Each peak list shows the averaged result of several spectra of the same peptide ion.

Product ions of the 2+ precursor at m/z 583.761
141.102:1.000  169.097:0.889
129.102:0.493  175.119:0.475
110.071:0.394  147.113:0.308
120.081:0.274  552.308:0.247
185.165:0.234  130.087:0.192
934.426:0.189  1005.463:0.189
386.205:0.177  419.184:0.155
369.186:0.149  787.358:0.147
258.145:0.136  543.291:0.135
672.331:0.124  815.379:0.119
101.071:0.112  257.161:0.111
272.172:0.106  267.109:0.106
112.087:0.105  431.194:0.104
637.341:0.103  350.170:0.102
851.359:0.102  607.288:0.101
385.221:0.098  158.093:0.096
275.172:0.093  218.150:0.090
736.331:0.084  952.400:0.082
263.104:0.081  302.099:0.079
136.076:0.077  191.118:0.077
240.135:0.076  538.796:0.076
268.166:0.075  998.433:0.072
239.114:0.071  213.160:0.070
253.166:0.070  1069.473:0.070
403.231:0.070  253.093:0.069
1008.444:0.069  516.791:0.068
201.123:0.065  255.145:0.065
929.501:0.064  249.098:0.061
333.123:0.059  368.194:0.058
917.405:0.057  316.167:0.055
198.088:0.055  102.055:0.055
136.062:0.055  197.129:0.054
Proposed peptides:
1. PAFDEGM[Oxidation]QQK (high)
Mods: oxidation on M7
Formula: C49H75N13O18S
Intensity explained: 58%
Backbone bonds with an ion: 8 of 9
Protein: Dipeptidyl carboxypeptidase (dcp, P24171)
Protein positions: 30-39
Organism: Escherichia coli
Order not shown by the fragments: G6-M7
Interpreted peaks:
Imm-Q	101.071
Imm-E	102.055
Imm-F	120.081
y1-H2O	129.102
y1-NH3	130.087
a2	141.102
y1	147.113
b2	169.097
y2-H2O	257.161
y2-NH3	258.145
y2	275.172
DEG internal	302.099
b3	316.167
GM[Oxidation]Q internal	333.123
y3-H2O	385.221
y3-NH3	386.205
y3	403.231
b4	431.194
y5-CH4SO	543.291
y5	607.288
y6-CH4SO	672.331
y6	736.331
y7-CH4SO	787.358
y7	851.359
y8-CH4SO	934.426
y8	998.433
y9-CH4SO	1005.463
y9	1069.473

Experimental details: The biological material was derived from Escherichia coli. These are HCD spectra.